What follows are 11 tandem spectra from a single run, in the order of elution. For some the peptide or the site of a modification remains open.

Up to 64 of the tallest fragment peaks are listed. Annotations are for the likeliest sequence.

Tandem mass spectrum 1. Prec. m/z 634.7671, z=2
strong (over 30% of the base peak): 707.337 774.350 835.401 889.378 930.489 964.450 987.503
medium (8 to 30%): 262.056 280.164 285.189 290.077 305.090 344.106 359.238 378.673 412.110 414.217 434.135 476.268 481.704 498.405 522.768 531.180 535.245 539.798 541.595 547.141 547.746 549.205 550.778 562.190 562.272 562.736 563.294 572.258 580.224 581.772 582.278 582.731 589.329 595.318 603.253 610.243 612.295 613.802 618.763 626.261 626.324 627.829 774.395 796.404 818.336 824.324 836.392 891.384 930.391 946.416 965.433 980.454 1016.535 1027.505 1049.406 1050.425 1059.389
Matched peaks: 305.090 is b2; 434.135 is b3; 476.268 is y4; 562.190 is b4; 562.736 is y9++; 707.337 is y6; 835.401 is y7; 946.416 is y8-H2O
Assignment: [+57.0215]-SC[+57.0215]EQAC[+57.0215]ESLK
Conf.: fairly high, 85%
Chemical formula: C48H81N15O21S2 | Calculated mass: 1267.5173 Da | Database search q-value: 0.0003 | Source protein: Probable helicase with zinc finger domain (HELZ, P42694) | Taxon: Homo sapiens

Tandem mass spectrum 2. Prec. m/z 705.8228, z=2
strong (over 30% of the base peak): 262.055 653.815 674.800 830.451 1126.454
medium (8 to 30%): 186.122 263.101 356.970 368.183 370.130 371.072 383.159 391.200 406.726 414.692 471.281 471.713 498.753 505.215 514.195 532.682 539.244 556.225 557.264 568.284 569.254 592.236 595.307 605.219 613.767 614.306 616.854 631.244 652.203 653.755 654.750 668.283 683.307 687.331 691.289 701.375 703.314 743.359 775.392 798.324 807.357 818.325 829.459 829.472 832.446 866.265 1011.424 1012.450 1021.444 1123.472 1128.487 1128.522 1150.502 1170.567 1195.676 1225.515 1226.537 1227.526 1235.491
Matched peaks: 186.122 is b1; 505.215 is y4; 614.306 is b5; 668.283 is y5; 743.359 is b6; 1011.424 is y8; 1021.444 is b8; 1126.454 is y9; 1150.502 is b9; 1225.515 is y10
Assignment: [+57.0215]-KVDVDEYDENK
Conf.: medium, 65%
Other candidates: K[+57.0215]VDVDEYDENK - very low, 25%
Source protein: Actin-related protein 2/3 complex subunit 5 (ARPC5, O15511) | Taxon: Homo sapiens

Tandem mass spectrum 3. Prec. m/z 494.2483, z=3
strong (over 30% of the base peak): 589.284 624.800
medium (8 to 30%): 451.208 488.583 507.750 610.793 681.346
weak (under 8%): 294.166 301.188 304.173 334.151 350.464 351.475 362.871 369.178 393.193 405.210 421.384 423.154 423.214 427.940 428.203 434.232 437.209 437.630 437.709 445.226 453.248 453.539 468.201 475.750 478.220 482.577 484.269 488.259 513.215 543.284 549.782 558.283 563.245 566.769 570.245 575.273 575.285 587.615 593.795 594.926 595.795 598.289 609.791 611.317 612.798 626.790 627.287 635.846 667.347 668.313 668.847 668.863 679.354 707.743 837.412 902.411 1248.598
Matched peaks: 294.166 is b2; 334.151 is b5++; 423.214 is b3; 451.208 is b7++; 488.583 is prec-NH3+++; 507.750 is b8++; 570.245 is b4; 589.284 is b9++; 624.800 is b10++; 679.354 is int PPHIYA; 681.346 is b11++; 837.412 is b7-CH4SO; 1248.598 is b10
Assignment: RHEM[+15.9949]PPHIYAIT
Conf.: high, 99%
Chemical formula: C66H101N19O18S | Calculated mass: 1479.7293 Da | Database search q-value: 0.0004 | Source protein: Myosin-9 (MYH9, P35579) | Taxon: Homo sapiens

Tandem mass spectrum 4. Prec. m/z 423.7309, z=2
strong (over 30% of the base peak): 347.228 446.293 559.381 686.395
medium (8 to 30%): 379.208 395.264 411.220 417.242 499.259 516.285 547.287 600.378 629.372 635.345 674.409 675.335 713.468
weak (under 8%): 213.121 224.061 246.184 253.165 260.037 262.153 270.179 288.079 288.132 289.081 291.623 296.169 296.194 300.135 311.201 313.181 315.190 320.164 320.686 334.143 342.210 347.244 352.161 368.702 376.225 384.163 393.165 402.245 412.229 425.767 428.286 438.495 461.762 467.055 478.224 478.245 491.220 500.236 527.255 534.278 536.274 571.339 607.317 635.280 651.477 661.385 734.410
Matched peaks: 246.184 is y2; 288.079 is b2; 347.228 is y3; 428.286 is y4-H2O; 446.293 is y4; 500.236 is b4; 559.381 is y5; 674.409 is y6
Assignment: [+57.0215]-DDLVTVK
Conf.: fairly high, 85%
Other candidates: D[+57.0215]DLVTVK - very low, 5%
Chemical formula: C36H63N9O14 | Calculated mass: 845.4494 Da | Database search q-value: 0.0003 | Source protein: Dihydrolipoyllysine-residue succinyltransferase component of 2-oxoglutarate dehydrogenase complex, mitochondrial (DLST, P36957) | Taxon: Homo sapiens

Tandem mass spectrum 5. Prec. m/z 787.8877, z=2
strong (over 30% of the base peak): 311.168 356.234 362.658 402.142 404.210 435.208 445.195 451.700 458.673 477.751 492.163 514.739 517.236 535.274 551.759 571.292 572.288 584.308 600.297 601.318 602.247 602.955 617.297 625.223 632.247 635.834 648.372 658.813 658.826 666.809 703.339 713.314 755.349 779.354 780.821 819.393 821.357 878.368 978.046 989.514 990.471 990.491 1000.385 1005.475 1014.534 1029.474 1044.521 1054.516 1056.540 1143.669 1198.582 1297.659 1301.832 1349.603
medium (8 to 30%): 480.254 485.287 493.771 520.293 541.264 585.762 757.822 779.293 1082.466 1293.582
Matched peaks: 514.739 is b9++; 571.292 is b10++; 584.308 is b5; 779.354 is b7-NH3; 1198.582 is b11; 1297.659 is b12
Assignment: VQAERPDTMLGVVC[+57.0215]
Conf.: low, 45%

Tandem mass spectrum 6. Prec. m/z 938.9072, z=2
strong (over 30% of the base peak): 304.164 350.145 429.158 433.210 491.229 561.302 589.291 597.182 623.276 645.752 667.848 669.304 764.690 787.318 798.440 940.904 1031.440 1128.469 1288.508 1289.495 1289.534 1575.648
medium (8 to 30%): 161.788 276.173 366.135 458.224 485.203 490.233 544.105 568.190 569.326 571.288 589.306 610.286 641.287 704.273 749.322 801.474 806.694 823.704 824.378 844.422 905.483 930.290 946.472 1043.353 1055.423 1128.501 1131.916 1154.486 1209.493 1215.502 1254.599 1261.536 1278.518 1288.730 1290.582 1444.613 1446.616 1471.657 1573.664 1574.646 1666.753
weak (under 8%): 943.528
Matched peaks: 276.173 is a2; 304.164 is b2; 433.210 is b3; 490.233 is b4; 561.302 is a5; 571.288 is b5-H2O; 589.291 is b5; 749.322 is b6; 787.318 is y13++; 1031.440 is y8; 1128.469 is y9; 1288.508 is y10; 1444.613 is y12; 1573.664 is y13
Assignment: [+57.0215]-FVEGVC[+57.0215]PFC[+57.0215]GYEEAR
Conf.: very low, 35%

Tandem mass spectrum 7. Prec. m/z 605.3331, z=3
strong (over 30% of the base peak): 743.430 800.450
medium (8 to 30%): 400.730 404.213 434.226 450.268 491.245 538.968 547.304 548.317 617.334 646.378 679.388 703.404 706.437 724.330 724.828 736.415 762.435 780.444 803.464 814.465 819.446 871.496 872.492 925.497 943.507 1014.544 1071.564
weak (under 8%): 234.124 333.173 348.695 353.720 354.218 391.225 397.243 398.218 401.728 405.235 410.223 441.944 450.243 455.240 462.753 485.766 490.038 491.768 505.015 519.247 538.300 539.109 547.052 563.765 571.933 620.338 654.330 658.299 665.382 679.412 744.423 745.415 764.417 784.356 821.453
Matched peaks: 333.173 is y2; 397.243 is int PVIS; 398.218 is b3; 400.730 is y7++; 404.213 is y3; 491.245 is y4; 547.304 is b10-H2O++; 679.388 is b6; 703.404 is y6; 762.435 is b7-H2O; 780.444 is b7; 800.450 is y7; 871.496 is y8; 925.497 is b8-H2O; 943.507 is b8; 1014.544 is b9
Assignment: IHFPLATYAPVISAE[+57.0215]K
Conf.: medium, 70%

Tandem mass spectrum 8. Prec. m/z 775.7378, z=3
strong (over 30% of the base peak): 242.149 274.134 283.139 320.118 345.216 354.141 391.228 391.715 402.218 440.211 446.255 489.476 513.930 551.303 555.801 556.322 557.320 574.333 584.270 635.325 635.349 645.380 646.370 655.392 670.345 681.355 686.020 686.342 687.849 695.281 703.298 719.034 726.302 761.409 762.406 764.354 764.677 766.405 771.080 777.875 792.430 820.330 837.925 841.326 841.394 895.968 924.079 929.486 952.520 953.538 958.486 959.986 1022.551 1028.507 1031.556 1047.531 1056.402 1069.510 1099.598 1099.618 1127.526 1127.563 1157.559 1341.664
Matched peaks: 391.715 is y7++; 556.322 is y5-H2O; 574.333 is y5; 635.349 is b6; 645.380 is y6; 719.034 is y19+++; 952.520 is b9; 959.986 is y17++; 1028.507 is y18++; 1099.598 is b10; 1127.526 is y10
Assignment: LGVHEVVFAFVTDEHAQGTLR
Conf.: fairly high, 90%
Chemical formula: C105H161N29O31 | Calculated mass: 2324.1913 Da | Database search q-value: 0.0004 | Source protein: Glucagon receptor (GCGR, P47871) | Taxon: Homo sapiens

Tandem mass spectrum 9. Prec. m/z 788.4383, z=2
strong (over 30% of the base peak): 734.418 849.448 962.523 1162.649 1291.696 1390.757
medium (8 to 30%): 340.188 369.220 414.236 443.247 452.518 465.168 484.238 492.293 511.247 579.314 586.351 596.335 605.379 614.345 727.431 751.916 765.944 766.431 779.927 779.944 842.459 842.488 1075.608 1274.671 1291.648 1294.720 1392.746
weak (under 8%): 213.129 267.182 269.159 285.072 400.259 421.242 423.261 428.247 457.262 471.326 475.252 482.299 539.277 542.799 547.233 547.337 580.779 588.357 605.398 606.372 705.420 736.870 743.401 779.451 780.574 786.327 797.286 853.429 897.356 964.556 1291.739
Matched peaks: 267.182 is b2-H2O; 414.236 is b3; 443.247 is int ESLL; 484.238 is b4-NH3; 492.293 is y4; 542.799 is b9++; 588.357 is y5-NH3; 596.335 is b5-H2O; 605.379 is y5; 614.345 is b5; 727.431 is b6; 734.418 is y6; 779.927 is prec-NH3++; 842.459 is b7; 849.448 is y7; 962.523 is y8; 1075.608 is y9; 1162.649 is y10; 1274.671 is y11-NH3; 1291.696 is y11; 1390.757 is y12
Assignment: [+57.0215]-KVESLLDELAFVR
Conf.: fairly high, 90%
Chemical formula: C71H118N18O22 | Calculated mass: 1574.8668 Da | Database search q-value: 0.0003 | Source protein: Alpha-internexin (INA, Q16352) | Taxon: Homo sapiens

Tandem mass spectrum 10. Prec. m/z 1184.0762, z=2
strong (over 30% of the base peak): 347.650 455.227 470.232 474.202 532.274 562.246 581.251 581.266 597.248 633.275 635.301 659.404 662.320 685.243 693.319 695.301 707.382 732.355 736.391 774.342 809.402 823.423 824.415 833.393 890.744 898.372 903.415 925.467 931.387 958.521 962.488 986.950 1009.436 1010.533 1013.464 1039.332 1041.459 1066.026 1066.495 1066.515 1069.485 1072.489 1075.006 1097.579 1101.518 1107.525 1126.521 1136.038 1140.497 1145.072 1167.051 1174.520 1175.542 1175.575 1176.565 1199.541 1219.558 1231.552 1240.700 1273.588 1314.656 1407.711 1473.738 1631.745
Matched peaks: 581.251 is b6; 695.301 is b8; 736.391 is y7; 823.423 is y8; 1175.542 is prec-NH3++; 1273.588 is b14; 1314.656 is y13; 1631.745 is b18
Assignment: TTSGYAGGLSSAYGGLTSPGLSYSL
Conf.: medium, 65%

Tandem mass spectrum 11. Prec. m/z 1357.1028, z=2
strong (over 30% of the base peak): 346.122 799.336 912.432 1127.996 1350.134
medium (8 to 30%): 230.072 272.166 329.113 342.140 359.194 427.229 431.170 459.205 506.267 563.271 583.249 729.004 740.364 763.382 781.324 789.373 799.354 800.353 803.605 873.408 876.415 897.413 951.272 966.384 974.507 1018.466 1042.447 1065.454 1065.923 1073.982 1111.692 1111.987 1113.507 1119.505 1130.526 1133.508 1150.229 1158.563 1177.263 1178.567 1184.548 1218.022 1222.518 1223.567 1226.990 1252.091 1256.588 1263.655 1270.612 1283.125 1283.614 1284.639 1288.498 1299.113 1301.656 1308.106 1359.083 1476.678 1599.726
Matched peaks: 346.122 is b3; 459.205 is b4; 506.267 is y4; 781.324 is b7-H2O; 799.354 is b7; 873.408 is y7; 912.432 is b8; 1119.505 is y18-NH3++; 1127.996 is y18++; 1184.548 is y19++
Assignment: DTEIPNELPYNDYFEYFGPDFK
Conf.: medium, 75%

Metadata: Sample source (organism): Homo sapiens. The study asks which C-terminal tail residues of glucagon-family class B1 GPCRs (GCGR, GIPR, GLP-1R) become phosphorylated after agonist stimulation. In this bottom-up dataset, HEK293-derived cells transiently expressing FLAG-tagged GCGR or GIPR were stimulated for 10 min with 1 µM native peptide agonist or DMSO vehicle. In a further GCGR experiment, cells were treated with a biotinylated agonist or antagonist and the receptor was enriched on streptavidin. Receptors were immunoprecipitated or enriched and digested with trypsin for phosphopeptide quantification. The sample: strain: FreeStyle 293-F; material: cells; treatment: glucagon (1-29); dose: 1 µM; time: 10 min. Cleavage enzyme: trypsin.